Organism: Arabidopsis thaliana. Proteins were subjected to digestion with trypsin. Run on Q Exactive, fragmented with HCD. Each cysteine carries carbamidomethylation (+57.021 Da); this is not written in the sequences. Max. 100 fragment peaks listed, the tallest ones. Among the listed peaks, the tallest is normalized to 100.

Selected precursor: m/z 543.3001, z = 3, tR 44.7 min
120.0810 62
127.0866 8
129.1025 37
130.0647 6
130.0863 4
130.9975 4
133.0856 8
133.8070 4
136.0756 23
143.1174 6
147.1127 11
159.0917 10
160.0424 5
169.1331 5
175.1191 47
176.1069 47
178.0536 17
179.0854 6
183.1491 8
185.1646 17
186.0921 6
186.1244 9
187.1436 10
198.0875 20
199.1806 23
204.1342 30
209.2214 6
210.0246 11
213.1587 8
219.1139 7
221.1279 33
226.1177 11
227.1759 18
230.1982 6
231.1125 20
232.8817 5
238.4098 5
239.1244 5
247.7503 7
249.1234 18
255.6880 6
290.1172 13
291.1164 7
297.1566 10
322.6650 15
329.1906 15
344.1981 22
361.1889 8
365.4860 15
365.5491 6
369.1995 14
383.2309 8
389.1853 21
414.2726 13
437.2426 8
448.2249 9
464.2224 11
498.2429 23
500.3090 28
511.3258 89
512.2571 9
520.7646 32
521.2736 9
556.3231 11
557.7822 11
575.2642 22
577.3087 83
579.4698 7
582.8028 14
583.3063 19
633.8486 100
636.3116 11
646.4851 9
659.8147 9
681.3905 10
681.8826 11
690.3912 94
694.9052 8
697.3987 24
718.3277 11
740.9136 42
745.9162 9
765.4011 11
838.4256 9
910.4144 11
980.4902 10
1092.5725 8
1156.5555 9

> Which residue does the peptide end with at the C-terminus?
Residue: arginine (R).

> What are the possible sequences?
  FTIILLTGRDEGHR (99%)

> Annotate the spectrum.
633.8486 (y11++), 690.3912 (y12++), 577.3087 (y10++), 120.0810 (imm F), 175.1191 (y1+), 740.9136 (y13++), 221.1279 (a2+), 520.7646 (y9++), 498.2429 (y4+), 199.1806 (internal-II-CO), 344.1981 (b3-H2O+), 231.1125 (b2-H2O+), 227.1759 (internal-II), 249.1234 (b2+), 369.1995 (y3+), 681.8826 (y12-NH3++), 910.4144 (y8-NH3+), 464.2224 (y8++), 681.3905 (y12-H2O++), 512.2571 (y9-NH3++)

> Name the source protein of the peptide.
(thale cress) hypothetical protein (AT9943_LOCUS17021, A0A7G2F1H0), residues 164 to 177; the same sequence is also encoded elsewhere (other genes: 2).

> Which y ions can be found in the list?
y1, y3, y4, y8, y9, y10, y11, y12 and y13.